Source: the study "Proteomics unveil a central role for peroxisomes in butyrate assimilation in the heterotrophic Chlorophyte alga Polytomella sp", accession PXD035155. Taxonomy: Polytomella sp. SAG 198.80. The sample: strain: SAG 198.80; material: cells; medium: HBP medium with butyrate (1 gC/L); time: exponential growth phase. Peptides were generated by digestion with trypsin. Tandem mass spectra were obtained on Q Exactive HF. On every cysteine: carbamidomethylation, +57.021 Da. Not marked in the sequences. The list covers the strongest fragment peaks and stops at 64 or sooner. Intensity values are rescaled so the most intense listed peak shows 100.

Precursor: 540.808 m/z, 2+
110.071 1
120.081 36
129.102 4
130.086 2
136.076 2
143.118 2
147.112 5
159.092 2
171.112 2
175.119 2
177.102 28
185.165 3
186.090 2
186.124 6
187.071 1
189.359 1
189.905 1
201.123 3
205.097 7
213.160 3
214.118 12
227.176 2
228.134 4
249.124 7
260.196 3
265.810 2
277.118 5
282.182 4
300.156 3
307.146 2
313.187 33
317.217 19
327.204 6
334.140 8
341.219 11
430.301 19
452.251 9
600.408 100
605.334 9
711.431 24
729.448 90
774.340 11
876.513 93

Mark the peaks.
- 147.112: y1
- 260.196: y2
- 317.217: y3
- 430.301: y4
- 600.408: y6
- 729.448: y7
- 876.513: y8
- 205.097: b2
- 129.102: y1-H2O
- 130.086: y1-NH3
- 177.102: a2
- 143.118: int GL-CO
- 171.112: int GL
- 187.071: int EG
- 227.176: int LL
- 249.124: int FE-CO
- 277.118: int FE
- 300.156: int EGL
- 334.140: int FEG
- 341.219: int GLLG
- 120.081: immonium F

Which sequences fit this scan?
GFFEGLLGLK
Posterior probability: 0.99

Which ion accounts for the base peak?
m/z 600.408 is labelled y6, which refers to the last 6 residues (GLLGLK), charge 1+.

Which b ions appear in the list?
b2.

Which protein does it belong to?
Bifunctional lysine-specific demethylase and histidyl-hydroxylase (PPAR00522_LOCUS12460, A0A7S0V8B5, Polytomella parva), residues 67 to 76.

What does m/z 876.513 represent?
At m/z 876.513 the ion is y8, which denotes the last 8 residues (FEGLLGLK), charge 1+.